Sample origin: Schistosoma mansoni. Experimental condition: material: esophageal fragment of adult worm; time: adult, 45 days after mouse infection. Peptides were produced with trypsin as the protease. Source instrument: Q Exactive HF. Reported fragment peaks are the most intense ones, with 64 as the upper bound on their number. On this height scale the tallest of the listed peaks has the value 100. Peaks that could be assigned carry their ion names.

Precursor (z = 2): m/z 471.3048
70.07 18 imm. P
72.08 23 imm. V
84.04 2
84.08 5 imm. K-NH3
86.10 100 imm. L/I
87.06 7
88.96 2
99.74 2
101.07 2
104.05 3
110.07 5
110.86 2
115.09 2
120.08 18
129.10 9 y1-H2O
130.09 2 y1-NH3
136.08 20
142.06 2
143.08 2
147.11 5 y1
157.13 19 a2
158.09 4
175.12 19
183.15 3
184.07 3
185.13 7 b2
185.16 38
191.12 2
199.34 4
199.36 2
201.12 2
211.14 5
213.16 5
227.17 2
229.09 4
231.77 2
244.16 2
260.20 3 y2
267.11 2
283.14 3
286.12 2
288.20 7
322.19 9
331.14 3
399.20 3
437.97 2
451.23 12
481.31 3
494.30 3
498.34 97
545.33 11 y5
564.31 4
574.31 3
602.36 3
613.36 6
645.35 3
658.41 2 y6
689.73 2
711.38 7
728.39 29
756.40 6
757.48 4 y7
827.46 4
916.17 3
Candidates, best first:
* AIVLPTSIK - 0.98
PTMs: none | Theoretical neutral mass: 940.5957 Da | Matched intensity: 35% | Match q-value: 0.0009 | From protein: NAD(+) kinase (A0A3Q0KJE1) | Order not shown by the fragments: A1-I2, P5-S7